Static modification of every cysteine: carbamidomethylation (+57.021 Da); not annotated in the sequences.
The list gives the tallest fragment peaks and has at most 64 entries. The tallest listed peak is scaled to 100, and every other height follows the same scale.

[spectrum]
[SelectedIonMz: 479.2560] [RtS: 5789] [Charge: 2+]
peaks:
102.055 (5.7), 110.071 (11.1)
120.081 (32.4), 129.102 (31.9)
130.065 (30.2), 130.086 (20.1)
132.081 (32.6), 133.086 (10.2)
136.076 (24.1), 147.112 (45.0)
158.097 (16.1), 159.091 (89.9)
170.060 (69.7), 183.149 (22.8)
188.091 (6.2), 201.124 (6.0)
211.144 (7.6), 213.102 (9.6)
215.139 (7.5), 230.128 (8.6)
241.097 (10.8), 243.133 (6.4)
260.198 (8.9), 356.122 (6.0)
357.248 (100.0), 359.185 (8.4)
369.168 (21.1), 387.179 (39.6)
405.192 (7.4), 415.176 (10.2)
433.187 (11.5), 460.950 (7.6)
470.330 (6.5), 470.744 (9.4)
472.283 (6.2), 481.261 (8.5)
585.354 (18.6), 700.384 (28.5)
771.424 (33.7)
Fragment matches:
y1 +K 147.11
y2 +L 260.20
y3 +P 357.25
y5 +LD 585.35
y6 +D 700.38
y7 +A 771.42
y1-H2O 129.10
y1-NH3 130.09
a2 230.13
precursor-NH3^2 470.74
int(PL-CO) 183.15
int(PL) 211.14
imm(W) 159.09
Candidate: WADLDPLK
Match probability: 0.99
Also possible: none in contention
Explained intensity: 51% | Backbone bonds with an ion: 6 of 7 | Residues the ladder does not order: L4-D5

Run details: Proteins were subjected to digestion with trypsin. Precursors were fragmented using HCD; instrument: Q Exactive HF.